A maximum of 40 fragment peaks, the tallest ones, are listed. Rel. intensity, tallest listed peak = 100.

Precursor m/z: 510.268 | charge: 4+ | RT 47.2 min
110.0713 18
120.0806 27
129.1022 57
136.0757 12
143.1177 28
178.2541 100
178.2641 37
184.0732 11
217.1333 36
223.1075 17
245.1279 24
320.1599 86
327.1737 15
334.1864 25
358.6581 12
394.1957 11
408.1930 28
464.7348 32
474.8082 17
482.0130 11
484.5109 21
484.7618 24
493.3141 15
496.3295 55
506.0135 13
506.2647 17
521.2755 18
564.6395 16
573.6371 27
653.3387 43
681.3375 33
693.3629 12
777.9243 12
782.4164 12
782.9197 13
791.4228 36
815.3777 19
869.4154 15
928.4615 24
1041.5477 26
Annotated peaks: y3 = 320.1599; y6 = 653.3387; b14 2+ = 791.4228; internal PF-CO = 217.1333; b8 2+ = 464.7348; b7 2+ = 408.1930; b15 3+ = 573.6371; imm(F) = 120.0806; b9 = 1041.5477; internal PVH = 334.1864; b8 = 928.4615; internal PF = 245.1279; b7 = 815.3777; b9 2+ = 521.2755; imm(H) = 110.0713; y2 = 223.1075; parent-NH3 4+ M+1 = 506.2647; y6 2+ = 327.1737; y8 = 869.4154; parent-NH3 4+ = 506.0135; b14-H2O 2+ M+1 = 782.9197; imm(Y) = 136.0757; b6 2+ = 358.6581; b14-H2O 2+ = 782.4164; b12 2+ = 693.3629
First choice: DGSHRYVILKSEPVHPFG
Confidence in the match: 99%
Mods: none; Chemical formula: C93H140N26O26; Explained intensity: 58%; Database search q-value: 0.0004; From protein: Prolow-density lipoprotein receptor-related protein 1 (LRP1, Q07954); Position in protein: 2407-2424; Protein's organism: Homo sapiens

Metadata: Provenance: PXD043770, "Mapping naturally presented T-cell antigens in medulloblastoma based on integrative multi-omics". The analysed material came from Homo sapiens. Recorded for this sample: material: brain tumor tissue; clinical group: medulloblastoma; extract: HLA class II immunoprecipitation (Tü39 and L243). No protease was used to prepare these peptides. Setup: Orbitrap Fusion Lumos, HCD.